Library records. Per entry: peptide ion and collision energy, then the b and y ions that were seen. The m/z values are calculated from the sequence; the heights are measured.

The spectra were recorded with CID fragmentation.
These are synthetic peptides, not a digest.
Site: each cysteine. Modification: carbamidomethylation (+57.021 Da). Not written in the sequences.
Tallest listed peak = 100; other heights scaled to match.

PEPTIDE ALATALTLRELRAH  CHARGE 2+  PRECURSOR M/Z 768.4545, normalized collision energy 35
227.114;2% [y2] 256.166;2% [b3] 357.213;4% [b4] 383.215;4% [y3]
428.250;5% [b5] 447.767;2% [y7++] 456.287;1% [b9++] 496.299;52% [y4]
498.291;2% [y8++] 520.809;1% [b10++] 541.334;3% [b6] 554.833;4% [y9++]
577.351;1% [b11++] 590.352;5% [y10++] 625.342;13% [y5] 640.875;3% [y11++]
642.382;6% [b7] 655.401;84% [b12++] 690.920;41% [b13++] 755.466;1% [b8]
781.443;2% [y6] 894.527;3% [y7] 911.567;18% [b9] 995.574;3% [y8]
1040.610;100% [b10] 1108.659;4% [y9] 1153.694;10% [b11] 1179.696;2% [y10]
1280.743;1% [y11] 1309.795;3% [b12] 1351.781;1% [y12] 1380.832;2% [b13]

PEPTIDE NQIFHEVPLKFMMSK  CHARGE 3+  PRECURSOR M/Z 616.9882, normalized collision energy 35
183.096;1% [y3++] 234.145;2% [y2] 243.109;11% [b2] 322.151;1% [y5++]
356.193;9% [b3] 365.185;2% [y3] 385.185;1% [b6++] 386.198;1% [y6++]
491.267;20% [y8++] 496.226;2% [y4] 503.261;3% [b4] 539.788;2% [b9++]
540.801;30% [y9++] 640.320;2% [b5] 643.294;12% [y5] 673.852;24% [y11++]
677.369;1% [b11++] 747.386;65% [y12++] 769.363;10% [b6] 771.389;5% [y6]
803.928;100% [y13++] 867.957;2% [y14++] 868.431;17% [b7] 884.473;2% [y7]
965.484;1% [b8] 981.526;12% [y8] 1078.568;4% [b9] 1080.594;3% [y9]
1206.663;1% [b10] 1209.637;2% [y10] 1346.696;1% [y11]

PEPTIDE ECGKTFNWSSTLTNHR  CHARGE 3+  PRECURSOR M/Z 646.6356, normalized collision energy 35
238.102;3% [b4++] 264.138;4% [y4++] 288.626;3% [b5++] 290.081;6% [b2]
312.178;13% [y2] 320.680;10% [y5++] 347.102;3% [b3] 362.160;8% [b6++]
371.204;20% [y6++] 414.720;18% [y7++] 419.182;5% [b7++] 426.221;30% [y3]
458.236;26% [y8++] 475.197;9% [b4] 512.221;10% [b8++] 527.268;100% [y4]
551.275;22% [y9++] 555.737;22% [b9++] 576.245;21% [b5] 599.253;27% [b10++]
681.831;18% [y11++] 706.319;25% [b12++] 723.313;17% [b6] 732.355;55% [y12++]
741.400;51% [y6] 756.843;18% [b13++] 796.402;32% [y13++] 813.865;20% [b14++]
824.913;48% [y14++] 828.432;58% [y7] 837.356;15% [b7] 882.394;17% [b15++]
904.928;14% [y15++] 915.464;32% [y8] 1023.435;4% [b8] 1101.544;3% [y9]
1110.467;2% [b9] 1197.499;4% [b10] 1215.587;1% [y10] 1298.547;1% [b11]
1591.798;1% [y13] 1626.722;1% [b14]

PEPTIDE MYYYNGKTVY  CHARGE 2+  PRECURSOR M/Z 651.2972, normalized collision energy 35
182.081;1% [y1] 281.150;6% [y2] 295.111;26% [b2] 341.182;1% [y6++]
382.197;3% [y3] 422.714;1% [y7++] 458.174;27% [b3] 460.702;2% [b7++]
504.245;14% [y8++] 510.292;5% [y4] 511.226;11% [b8++] 560.760;44% [b9++]
567.314;18% [y5] 585.777;3% [y9++] 621.238;10% [b4] 681.357;25% [y6]
735.281;13% [b5] 792.302;4% [b6] 844.420;38% [y7] 920.397;12% [b7]
1007.483;65% [y8] 1021.445;25% [b8] 1120.513;100% [b9] 1170.547;4% [y9]

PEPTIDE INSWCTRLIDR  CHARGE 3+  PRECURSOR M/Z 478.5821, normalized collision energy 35
175.119;2% [y1] 202.119;1% [y3++] 228.134;10% [b2] 290.146;1% [y2]
315.166;2% [b3] 336.711;2% [y5++] 387.235;4% [y6++] 403.230;3% [y3]
459.716;1% [b7++] 467.250;40% [y7++] 501.246;1% [b4] 516.258;2% [b8++]
516.314;2% [y4] 560.290;13% [y8++] 572.800;1% [b9++] 603.806;100% [y9++]
630.314;1% [b10++] 660.828;38% [y10++] 661.276;38% [b5] 672.415;1% [y5]
762.324;1% [b6] 773.463;1% [y6] 918.425;1% [b7] 1031.509;1% [b8]

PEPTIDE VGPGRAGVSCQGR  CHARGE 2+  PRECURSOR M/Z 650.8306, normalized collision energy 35
232.140;5% [y2] 254.150;1% [b3] 298.169;1% [b7++] 311.171;7% [b4]
347.703;2% [b8++] 360.199;6% [y3] 382.179;3% [y7++] 391.219;1% [b9++]
467.272;27% [b5] 495.749;10% [y9++] 520.230;15% [y4] 524.259;4% [y10++]
535.264;5% [b11++] 538.310;11% [b6] 572.786;20% [y11++] 595.331;16% [b7]
601.296;19% [y12++] 607.262;43% [y5] 694.399;24% [b8] 706.330;12% [y6]
763.352;62% [y7] 781.432;11% [b9] 834.389;100% [y8] 941.462;9% [b10]
990.490;2% [y9] 1069.521;11% [b11] 1126.542;27% [b12] 1144.564;17% [y11]

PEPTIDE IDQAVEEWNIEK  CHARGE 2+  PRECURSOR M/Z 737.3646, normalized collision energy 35
229.118;2% [b2] 276.155;7% [y2] 357.177;9% [b3] 389.239;6% [y3]
409.706;1% [y6++] 428.214;12% [b4] 474.227;1% [y7++] 503.282;26% [y4]
523.761;1% [y8++] 527.282;25% [b5] 559.280;1% [y9++] 623.309;14% [y10++]
656.325;11% [b6] 680.823;2% [y11++] 689.362;26% [y5] 785.368;11% [b7]
818.404;30% [y6] 947.447;100% [y7] 971.447;15% [b8] 1046.515;39% [y8]
1085.490;6% [b9] 1117.552;20% [y9] 1198.574;13% [b10] 1245.611;3% [y10]
1327.616;8% [b11] 1360.638;2% [y11]

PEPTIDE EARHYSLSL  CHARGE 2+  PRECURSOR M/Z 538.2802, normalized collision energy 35
201.087;8% [b2] 219.134;17% [y2] 329.159;2% [b5++] 332.218;3% [y3]
357.188;4% [b3] 360.190;1% [y6++] 372.675;16% [b6++] 419.250;5% [y4]
429.217;38% [b7++] 472.733;100% [b8++] 473.759;35% [y8++] 494.247;16% [b4]
582.313;4% [y5] 657.310;16% [b5] 719.372;2% [y6] 744.342;14% [b6]
857.426;23% [b7] 875.473;1% [y7] 944.458;2% [b8] 946.510;1% [y8]

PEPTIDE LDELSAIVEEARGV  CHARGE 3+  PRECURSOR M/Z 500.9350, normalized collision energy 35
166.108;2% [y3++] 175.108;44% [y2] 229.118;8% [b2] 266.148;2% [y5++]
331.209;15% [y3] 358.161;8% [b3] 380.203;39% [y7++] 402.246;50% [y4]
436.745;22% [y8++] 471.245;38% [b4] 472.264;100% [y9++] 515.780;12% [y10++]
531.289;28% [y5] 558.277;19% [b5] 572.322;7% [y11++] 629.314;27% [b6]
660.331;34% [y6] 663.849;63% [b12++] 692.359;44% [b13++] 694.357;7% [y13++]
742.398;33% [b7] 759.400;7% [y7] 841.467;9% [b8] 970.509;1% [b9]